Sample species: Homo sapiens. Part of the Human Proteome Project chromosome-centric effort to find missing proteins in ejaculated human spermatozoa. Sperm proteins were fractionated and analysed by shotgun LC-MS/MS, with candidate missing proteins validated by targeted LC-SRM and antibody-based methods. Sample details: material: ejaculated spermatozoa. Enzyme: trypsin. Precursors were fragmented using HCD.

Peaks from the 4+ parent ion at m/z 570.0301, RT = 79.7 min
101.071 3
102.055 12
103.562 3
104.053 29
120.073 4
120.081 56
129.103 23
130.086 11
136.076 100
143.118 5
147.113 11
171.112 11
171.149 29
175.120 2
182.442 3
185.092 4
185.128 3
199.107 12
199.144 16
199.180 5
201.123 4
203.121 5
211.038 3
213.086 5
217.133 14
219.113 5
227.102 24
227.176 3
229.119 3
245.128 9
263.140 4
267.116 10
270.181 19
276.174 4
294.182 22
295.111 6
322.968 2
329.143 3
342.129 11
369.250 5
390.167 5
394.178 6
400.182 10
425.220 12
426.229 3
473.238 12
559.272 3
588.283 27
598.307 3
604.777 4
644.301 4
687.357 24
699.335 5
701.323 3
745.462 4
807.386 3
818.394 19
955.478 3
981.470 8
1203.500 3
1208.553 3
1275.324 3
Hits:
* VVAVNDPFIDPEYMVYMFK	0.99
Mods: none
Calculated mass: 2276.0898 Da
Error: +0.7 ppm
Protein match: Glyceraldehyde-3-phosphate dehydrogenase, testis-specific (GAPDHS, O14556)
Position in protein: 101-119
Protein's organism: Homo sapiens
Fragment matches: Imm-E (102.055); Imm-M (104.053); Imm-F (120.081); y1-18 (129.103); y1-17 (130.086); Imm-Y (136.076); internal-VA-28 (143.118); y1 (147.113); internal-VA (171.112); a2 (171.149); internal-DP-28 (185.092); internal-PE-28 (199.107); b2 (199.144); internal-ID-28 (201.123); internal-DP (213.086); internal-PF-28 (217.133); internal-PE (227.102); internal-ID (229.119); internal-PF (245.128); internal-VY (263.140); internal-YM-28 (267.116); b3 (270.181); y2 (294.182); internal-YM (295.111); internal-VND (329.143); internal-DPE (342.129); b4 (369.250); internal-PEY (390.167); internal-YMV (394.178); internal-AVND (400.182); y3 (425.220); internal-DPFI (473.238); y4 (588.283); y5 (687.357); internal-PFIDPE (699.335); y6 (818.394); y7 (981.470)